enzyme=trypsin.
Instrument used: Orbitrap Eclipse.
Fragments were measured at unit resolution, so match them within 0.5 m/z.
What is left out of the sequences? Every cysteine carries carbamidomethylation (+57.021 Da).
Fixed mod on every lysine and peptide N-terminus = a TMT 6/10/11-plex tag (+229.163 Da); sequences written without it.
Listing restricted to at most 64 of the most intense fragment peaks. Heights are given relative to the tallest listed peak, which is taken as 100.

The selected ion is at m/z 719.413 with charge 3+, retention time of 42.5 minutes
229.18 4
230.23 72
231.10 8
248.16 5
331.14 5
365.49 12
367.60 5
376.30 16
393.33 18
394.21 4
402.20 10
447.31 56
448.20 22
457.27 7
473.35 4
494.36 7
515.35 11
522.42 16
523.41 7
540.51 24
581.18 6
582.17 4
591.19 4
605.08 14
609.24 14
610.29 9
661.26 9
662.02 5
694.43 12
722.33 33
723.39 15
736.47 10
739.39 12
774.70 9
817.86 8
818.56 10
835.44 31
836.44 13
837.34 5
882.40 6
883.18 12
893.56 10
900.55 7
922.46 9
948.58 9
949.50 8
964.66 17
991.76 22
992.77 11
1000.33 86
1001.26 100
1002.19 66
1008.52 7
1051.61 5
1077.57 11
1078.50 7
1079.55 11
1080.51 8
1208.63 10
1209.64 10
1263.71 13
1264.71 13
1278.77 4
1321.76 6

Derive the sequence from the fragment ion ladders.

Precursor m/z 719.413 at 3+ works out to 2155.217 Da neutral mass.

In the y series, reading runs from the C-terminus and begins at water plus a proton (19.018):
y1 376.30: +357.28 = K(+229.16)
y3 893.56: +517.26 = a mass that would fit C(+57.02) + K(+229.16)
y4 1008.52: +114.96 = D
y5 1079.55: +71.03 = A
y6 1208.63: +129.08 = E
y7 1321.76: +113.13 = L/I
The last y ion falls 834.46 short of MH+, which corresponds to a gap (residues unknown)

b-ion series, N-terminus onward, starting at 1.007 (a proton):
b1 393.33: +392.32 = Y with the terminal +229.16
b2 522.42: +129.09 = E
b3 609.24: +86.82 = S
b4 722.33: +113.09 = L/I
b5 835.44: +113.11 = L/I
b6 948.58: +113.14 = L/I
b7 1077.57: +128.99 = E
b? 1263.71: +186.14 = a mass that would fit W, or A + D, or E + G, or S + V
What is left from the last b ion to MH+ less water: 874.50 = a gap (residues unknown)

Result: YESLLLEAD[517.26]K, incomplete where a mass is shown. Any L could be I.

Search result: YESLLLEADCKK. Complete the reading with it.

517.26: C[+57.0215]K[+229.1629], 517.289 by calculation
Its calculated mass is 2155.217 Da, and the precursor gives 2155.217.

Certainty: 99%
Identified fragments:
  367.60 y2^2
  376.30 y1
  393.33 b1
  394.21 b1+i
  447.31 y3^2
  494.36 a2
  522.42 b2
  523.41 b2+i
  540.51 y5^2
  581.18 a3
  591.19 b3-H2O
  605.08 y6^2
  609.24 b3
  661.26 y7^2
  694.43 a4
  722.33 b4
  723.39 b4+i
  774.70 y9^2
  817.86 y10^2
  835.44 b5
  836.44 b5+i
  893.56 y3
  948.58 b6
  1008.52 y4
  1077.57 b7
  1078.50 b7+i
  1079.55 y5
  1080.51 y5+i
  1208.63 y6
  1263.71 b9
  1264.71 b9+i
  1321.76 y7